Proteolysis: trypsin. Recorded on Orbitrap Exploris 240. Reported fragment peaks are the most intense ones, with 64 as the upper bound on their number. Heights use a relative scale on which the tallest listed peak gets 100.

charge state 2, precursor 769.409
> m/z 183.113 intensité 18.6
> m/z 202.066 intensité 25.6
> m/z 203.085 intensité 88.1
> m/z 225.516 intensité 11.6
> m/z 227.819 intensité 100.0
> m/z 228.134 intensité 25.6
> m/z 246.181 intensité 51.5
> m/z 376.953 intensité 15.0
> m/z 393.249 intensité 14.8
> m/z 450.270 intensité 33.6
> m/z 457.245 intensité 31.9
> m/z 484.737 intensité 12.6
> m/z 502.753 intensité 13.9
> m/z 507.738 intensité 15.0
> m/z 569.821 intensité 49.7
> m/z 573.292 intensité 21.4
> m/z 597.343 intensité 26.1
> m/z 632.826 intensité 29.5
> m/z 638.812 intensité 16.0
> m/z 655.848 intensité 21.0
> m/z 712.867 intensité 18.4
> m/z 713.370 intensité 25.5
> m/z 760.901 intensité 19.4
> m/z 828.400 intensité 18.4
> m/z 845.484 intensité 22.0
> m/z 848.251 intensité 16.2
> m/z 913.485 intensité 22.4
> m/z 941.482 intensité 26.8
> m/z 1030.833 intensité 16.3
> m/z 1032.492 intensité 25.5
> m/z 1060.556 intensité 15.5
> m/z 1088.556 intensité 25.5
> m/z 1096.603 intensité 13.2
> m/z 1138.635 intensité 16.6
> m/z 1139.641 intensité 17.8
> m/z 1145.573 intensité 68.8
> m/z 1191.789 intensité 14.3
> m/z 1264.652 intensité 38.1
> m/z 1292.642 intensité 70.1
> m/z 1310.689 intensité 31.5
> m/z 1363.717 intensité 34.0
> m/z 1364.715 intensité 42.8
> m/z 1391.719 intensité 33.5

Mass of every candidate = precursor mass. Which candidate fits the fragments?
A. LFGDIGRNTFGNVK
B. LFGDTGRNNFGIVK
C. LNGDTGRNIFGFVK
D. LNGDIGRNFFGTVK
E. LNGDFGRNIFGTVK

Candidate C. Count of matched b and y ions: 4 for A, 4 for B, 17 for C, 9 for D and 9 for E.

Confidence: almost certain, 99%
Assignments: b2+ (228.13), y2+ (246.18), y3+ (393.25), y4+ (450.27), y10++ (569.82), b11++ (573.29), y5+ (597.34), y12++ (655.85), y13++ (712.87), y13++ isotope (713.37), parent-NH3++ (760.90), b8+ (828.40), a9+ (913.49), b9+ (941.48), a10+ (1060.56), b10+ (1088.56), y10+ (1138.64), y10+ isotope (1139.64), b11+ (1145.57), a12+ (1264.65), b12+ (1292.64), y12+ (1310.69), a13+ (1363.72), a13+ isotope (1364.72), b13+ (1391.72)